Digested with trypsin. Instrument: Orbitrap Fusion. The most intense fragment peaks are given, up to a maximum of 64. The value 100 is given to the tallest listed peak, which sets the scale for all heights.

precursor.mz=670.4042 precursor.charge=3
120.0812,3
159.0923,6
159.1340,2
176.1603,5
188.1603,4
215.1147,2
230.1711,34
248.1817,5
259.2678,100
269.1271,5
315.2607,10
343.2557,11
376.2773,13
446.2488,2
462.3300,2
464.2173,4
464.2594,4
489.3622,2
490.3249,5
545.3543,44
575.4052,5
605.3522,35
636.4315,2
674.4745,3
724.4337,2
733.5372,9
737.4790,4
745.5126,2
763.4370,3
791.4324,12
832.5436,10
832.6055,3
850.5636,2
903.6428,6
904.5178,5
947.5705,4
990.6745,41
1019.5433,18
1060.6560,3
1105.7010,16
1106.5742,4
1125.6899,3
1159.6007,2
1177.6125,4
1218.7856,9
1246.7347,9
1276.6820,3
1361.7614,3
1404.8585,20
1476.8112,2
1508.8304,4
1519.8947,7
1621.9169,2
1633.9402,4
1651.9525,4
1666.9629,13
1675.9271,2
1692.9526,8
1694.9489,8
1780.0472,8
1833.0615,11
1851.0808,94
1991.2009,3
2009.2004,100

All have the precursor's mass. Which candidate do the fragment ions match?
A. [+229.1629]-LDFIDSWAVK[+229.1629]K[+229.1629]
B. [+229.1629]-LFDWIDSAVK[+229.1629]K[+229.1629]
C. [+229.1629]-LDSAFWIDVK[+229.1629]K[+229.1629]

B.

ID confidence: 99%
Matched peaks: 120.08 imm(F), 159.09 imm(W), 230.17 whole tag, 315.26 a1, 343.26 b1, 376.28 y1, 462.33 a2, 490.32 b2, 605.35 b3, 733.54 y2, 763.44 a4, 791.43 b4, 832.61 y3, 903.64 y4, 904.52 b5, 990.67 y5, 1019.54 b6, 1105.70 y6, 1106.57 b7, 1159.60 b8-H2O, 1177.61 b8, 1218.79 y7, 1276.68 b9, 1404.86 y8, 1519.89 y9, 1633.94 b10, 1666.96 y10, 2009.20 parent